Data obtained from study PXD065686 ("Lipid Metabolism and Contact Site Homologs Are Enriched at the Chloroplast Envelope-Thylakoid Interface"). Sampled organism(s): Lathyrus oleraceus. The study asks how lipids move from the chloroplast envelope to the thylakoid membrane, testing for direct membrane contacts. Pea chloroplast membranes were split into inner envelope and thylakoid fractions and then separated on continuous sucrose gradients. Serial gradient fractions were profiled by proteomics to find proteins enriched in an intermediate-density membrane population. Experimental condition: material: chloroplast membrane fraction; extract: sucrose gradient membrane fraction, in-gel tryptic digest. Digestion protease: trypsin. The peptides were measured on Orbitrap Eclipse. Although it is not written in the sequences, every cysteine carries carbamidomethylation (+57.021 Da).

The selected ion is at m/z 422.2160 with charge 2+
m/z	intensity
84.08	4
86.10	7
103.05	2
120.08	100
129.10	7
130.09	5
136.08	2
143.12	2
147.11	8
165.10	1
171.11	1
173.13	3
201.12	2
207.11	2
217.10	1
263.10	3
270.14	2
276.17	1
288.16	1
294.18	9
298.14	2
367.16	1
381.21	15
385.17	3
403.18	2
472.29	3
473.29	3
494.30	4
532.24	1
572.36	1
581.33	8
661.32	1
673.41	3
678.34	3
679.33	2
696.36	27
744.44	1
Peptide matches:
#1 FN(+0.98)SISFK: 0.99
Mods: deamidation on N2
Elemental formula: C40H58N8O12
Intensity explained: 87%
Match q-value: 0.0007
Protein match: Photosynthesis system II assembly factor Ycf48/Hcf136-like domain-containing protein (KIW84_074030, A0A9D4ZY36)
Location: 138-144
Organism: Pisum sativum
Precursor neutral mass: 842.417 Da
Assignments:
- 84.08: immonium K-NH3
- 86.10: immonium L/I
- 120.08: immonium F
- 129.10: y1-H2O
- 130.09: y1-NH3
- 147.11: y1
- 173.13: int. SI-CO
- 201.12: int. SI
- 263.10: b2
- 270.14: int. SIS-H2O
- 276.17: y2-H2O
- 288.16: int. SIS
- 294.18: y2
- 381.21: y3
- 403.18: int. N(+0.98)SIS
- 494.30: y4
- 532.24: b5-H2O
- 581.33: y5
- 678.34: y6-H2O
- 679.33: y6-NH3
- 696.36: y6